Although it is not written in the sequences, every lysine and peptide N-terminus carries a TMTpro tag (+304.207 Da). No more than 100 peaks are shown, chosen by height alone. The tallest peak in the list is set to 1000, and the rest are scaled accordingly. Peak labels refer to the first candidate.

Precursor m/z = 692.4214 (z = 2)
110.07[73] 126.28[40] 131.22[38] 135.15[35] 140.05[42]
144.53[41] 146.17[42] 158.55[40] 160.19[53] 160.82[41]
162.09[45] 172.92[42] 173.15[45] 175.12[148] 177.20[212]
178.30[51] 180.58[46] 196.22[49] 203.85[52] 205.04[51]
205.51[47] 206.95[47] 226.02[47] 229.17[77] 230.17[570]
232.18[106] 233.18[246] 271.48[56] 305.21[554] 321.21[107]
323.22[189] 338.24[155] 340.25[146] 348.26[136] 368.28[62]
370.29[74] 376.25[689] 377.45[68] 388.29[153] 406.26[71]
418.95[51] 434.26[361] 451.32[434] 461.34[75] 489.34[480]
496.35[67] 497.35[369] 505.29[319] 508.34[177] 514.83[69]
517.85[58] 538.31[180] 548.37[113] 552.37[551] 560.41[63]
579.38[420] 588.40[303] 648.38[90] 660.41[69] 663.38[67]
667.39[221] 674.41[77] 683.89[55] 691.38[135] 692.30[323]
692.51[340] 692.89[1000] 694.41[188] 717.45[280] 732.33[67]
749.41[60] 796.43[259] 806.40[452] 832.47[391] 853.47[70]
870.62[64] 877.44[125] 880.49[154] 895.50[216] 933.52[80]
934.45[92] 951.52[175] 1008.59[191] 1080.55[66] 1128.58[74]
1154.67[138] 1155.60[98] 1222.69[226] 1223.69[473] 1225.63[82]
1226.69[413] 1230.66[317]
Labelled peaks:
451.32,y1 +K
552.37,y2 +T
667.39,y3 +D
796.43,y4 +E
895.50,y5 +V
1008.59,y6 +L
376.25,b1 +A
489.34,b2 +L
588.40,b3 +V
717.45,b4 +E
832.47,b5 +D
933.52,b6 +T
348.26,a1
461.34,a2
560.41,a3
305.21,cleaved tag
135.15,tag reporter
Candidate sequences:
1) ALVEDTK - secure, 99%
Modifications: only the fixed ones
Theoretical neutral mass: 1382.8266 Da
Precursor mass error: +1.2 ppm
Share of listed intensity explained: 31%
Source protein: Talin-2 (Tln2, Q71LX4)
Position in protein: 1937-1943
Observed mass: 1382.828 Da
Order not fixed by the main ion series: none

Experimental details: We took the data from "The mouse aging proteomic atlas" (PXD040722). Material from Mus musculus was analysed. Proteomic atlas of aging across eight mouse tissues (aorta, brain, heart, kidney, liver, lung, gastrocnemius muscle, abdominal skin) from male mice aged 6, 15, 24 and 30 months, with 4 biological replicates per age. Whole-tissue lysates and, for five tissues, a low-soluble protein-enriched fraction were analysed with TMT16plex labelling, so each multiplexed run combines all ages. Sample conditions: strain: C57BL/6J; genotype: wild type; mixed in run: ages 6, 15, 24 and 30 months. The digestion used trypsin. The instrument in this experiment was Orbitrap Fusion Lumos.